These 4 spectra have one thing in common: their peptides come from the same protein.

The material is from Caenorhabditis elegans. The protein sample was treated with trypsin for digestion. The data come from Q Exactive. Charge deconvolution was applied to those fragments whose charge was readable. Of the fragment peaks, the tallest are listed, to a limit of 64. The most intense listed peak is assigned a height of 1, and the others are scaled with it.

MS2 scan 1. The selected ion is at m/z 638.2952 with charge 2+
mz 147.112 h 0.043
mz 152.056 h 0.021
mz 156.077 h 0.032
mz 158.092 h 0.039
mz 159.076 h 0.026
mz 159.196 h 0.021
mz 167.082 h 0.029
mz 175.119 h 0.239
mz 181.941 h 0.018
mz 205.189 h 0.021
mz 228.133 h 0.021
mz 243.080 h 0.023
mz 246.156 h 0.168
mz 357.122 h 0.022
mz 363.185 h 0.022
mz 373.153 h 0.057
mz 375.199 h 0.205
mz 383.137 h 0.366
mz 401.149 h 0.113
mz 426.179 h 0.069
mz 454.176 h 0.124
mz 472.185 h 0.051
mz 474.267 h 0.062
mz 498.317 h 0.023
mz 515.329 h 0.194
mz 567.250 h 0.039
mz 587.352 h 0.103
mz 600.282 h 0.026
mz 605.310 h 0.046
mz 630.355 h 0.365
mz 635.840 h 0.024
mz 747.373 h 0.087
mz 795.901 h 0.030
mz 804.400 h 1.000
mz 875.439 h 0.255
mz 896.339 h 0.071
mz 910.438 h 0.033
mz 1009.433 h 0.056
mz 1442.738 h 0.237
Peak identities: 158.09 y1-NH3, 159.08 internal GT, 175.12 y1, 243.08 b2, 246.16 y2, 373.15 a4, 375.20 y3, 383.14 b4-H2O, 401.15 b4, 454.18 b5-H2O, 472.19 b5, 474.27 y4, 587.35 y5, 804.40 y7, 875.44 y8
Suggested sequence: (pyro)-QMGTAGC(cam)LVEAR [99%]

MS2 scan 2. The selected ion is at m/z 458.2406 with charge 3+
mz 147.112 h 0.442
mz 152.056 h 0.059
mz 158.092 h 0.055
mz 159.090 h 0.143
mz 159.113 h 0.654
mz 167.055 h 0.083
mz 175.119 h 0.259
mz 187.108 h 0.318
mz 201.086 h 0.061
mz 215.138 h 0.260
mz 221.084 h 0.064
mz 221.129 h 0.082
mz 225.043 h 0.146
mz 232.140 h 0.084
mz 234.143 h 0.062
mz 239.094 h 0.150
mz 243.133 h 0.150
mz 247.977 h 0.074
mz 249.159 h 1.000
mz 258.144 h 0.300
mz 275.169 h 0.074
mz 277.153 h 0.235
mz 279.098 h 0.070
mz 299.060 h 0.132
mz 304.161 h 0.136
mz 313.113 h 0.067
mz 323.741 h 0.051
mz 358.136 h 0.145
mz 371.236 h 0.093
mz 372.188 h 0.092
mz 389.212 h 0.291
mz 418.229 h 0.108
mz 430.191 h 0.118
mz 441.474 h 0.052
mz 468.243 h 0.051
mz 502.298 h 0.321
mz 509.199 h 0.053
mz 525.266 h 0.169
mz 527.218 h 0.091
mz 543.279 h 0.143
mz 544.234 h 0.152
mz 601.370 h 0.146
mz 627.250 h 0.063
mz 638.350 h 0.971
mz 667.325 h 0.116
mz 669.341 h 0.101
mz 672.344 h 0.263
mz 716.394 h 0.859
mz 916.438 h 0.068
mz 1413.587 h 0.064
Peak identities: 147.11 y1, 159.11 a2, 187.11 b2, 258.14 y2-NH3, 275.17 y2, 358.14 internal GDNA, 372.19 y3-NH3, 389.21 y3, 502.30 y4, 544.23 b6, 601.37 y5, 716.39 y6
Suggested sequence: SVGDNAIDVLNQK [99%]

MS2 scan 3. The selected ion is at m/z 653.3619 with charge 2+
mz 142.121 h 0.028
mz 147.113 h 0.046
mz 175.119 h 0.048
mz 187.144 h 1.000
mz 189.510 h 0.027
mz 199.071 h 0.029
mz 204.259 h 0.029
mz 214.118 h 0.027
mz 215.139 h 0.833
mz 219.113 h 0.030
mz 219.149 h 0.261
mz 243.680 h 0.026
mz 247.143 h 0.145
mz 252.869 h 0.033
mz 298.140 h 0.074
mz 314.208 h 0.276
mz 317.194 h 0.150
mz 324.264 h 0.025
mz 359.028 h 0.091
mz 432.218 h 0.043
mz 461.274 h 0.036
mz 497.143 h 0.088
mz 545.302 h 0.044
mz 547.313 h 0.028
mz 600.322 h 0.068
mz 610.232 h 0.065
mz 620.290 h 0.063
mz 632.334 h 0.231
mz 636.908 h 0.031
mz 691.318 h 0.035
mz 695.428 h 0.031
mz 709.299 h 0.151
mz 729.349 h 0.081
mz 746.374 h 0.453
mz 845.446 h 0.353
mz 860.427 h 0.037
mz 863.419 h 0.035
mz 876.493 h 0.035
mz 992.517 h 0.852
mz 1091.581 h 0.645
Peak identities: 175.12 y1, 187.14 a2, 214.12 internal VN, 215.14 b2, 219.15 internal VF-CO, 247.14 internal VF, 314.21 b3, 317.19 y3, 432.22 y4, 461.27 b4, 545.30 y5, 632.33 y6, 729.35 y7-NH3, 746.37 y7, 845.45 y8, 992.52 y9, 1091.58 y10
Suggested sequence: TIVFVNSIDAAR [99%]

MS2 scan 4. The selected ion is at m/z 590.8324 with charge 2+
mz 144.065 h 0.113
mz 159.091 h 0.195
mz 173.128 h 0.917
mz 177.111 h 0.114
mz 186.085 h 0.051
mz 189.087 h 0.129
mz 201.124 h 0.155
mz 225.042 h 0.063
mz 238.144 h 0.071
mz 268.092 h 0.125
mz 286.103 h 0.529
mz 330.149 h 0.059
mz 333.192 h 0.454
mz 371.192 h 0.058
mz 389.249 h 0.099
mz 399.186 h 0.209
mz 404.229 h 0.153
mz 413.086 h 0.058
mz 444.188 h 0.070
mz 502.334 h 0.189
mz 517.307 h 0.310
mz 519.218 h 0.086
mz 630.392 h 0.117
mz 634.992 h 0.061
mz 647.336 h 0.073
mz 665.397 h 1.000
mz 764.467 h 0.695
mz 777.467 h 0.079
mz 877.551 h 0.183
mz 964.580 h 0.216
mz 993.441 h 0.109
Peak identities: 173.13 internal SL-CO, 189.09 a2, 201.12 internal SL, 286.10 b3-H2O, 389.25 y3, 399.19 b4-H2O, 502.33 y4, 665.40 y5, 764.47 y6, 877.55 y7, 964.58 y8
Suggested sequence: DTSLVYLLTR [99%]

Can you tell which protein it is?
ATP-dependent RNA helicase (CELE_F55F8.2, P91340).

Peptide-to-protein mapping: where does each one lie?
QMGTAGCLVEAR (408-419), DTSLVYLLTR (429-438), TIVFVNSIDAAR (443-454), SVGDNAIDVLNQK (678-690).

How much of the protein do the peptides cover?
Covered: 47 of 746 residues = 6%.